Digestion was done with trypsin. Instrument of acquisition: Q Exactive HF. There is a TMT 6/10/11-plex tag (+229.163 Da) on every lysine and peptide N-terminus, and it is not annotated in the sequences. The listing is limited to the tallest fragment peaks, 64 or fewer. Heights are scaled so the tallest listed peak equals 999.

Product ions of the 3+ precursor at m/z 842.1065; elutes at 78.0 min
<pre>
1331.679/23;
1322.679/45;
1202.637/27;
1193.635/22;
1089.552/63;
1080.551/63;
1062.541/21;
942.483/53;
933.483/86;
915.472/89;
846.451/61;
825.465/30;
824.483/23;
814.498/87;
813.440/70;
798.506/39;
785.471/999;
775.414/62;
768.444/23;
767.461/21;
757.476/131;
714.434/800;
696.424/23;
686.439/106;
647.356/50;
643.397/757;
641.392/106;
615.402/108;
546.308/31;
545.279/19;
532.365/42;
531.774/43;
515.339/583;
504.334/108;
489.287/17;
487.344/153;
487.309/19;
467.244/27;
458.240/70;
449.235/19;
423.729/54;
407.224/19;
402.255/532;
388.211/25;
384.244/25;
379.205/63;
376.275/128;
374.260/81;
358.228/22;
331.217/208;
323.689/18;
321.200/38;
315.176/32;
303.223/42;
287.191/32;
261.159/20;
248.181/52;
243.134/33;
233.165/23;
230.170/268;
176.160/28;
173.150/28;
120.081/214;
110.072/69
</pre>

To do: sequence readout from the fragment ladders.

Precursor neutral mass is 2523.298 Da (m/z 842.1065, charge state 3+).

Take water plus a proton (19.018) as the start and read the y series from the C-terminus:
y1 376.275: +357.257 = K(+229.16)
y2 504.334: +128.059 = Q
y3 641.392: +137.058 = H
y5 813.440: +172.048 = a gap consistent with D + G
y6 942.483: +129.043 = E
y7 1089.552: +147.069 = F
y8 1202.637: +113.085 = L/I
y9 1331.679: +129.042 = E
From the last y ion up to MH+: 1192.63 = an unread stretch

The b ladder begins at 1.007 (a proton) and is read from the N-terminus:
b1 287.191: +286.184 = G with the terminal +229.16
b3 489.287: +202.096 = a gap consistent with A + M, or C + V, or T + T
b4 546.308: +57.021 = G
b5 647.356: +101.048 = T
b6 775.414: +128.058 = Q
b7 846.451: +71.037 = A
b8 933.483: +87.032 = S
b9 1080.551: +147.068 = F
b10 1193.635: +113.084 = L/I
b11 1322.679: +129.044 = E

That gives G[gap 202.096]GTQASFLELFE[gap 172.048]HQK; these steps do not settle the rest. L is written for L/I.

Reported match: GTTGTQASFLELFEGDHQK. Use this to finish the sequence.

TT accounts for the 202.096 gap (calc. 202.095).
GD accounts for the 172.048 gap (calc. 172.048).
The peptide's calculated mass is 2523.301 Da.

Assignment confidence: near certain
Fragment assignments: y1 +K (376.275) | y2 +Q (504.334) | y3 +H (641.392) | y3^2 (321.200) | y5 +GD (813.440) | y5^2 (407.224) | y6 +E (942.483) | y7 +F (1089.552) | y7^2 (545.279) | y8 +L (1202.637) | y9 +E (1331.679) | b1 +G (287.191) | b3 +TT (489.287) | b4 +G (546.308) | b5 +T (647.356) | b6 +Q (775.414) | b7 +A (846.451) | b8 +S (933.483) | b9 +F (1080.551) | b10 +L (1193.635) | b11 +E (1322.679) | y2-NH3 (487.309) | b8-H2O (915.472) | b9-H2O (1062.541) | immonium H (110.072) | immonium F (120.081) | tag ion (230.170)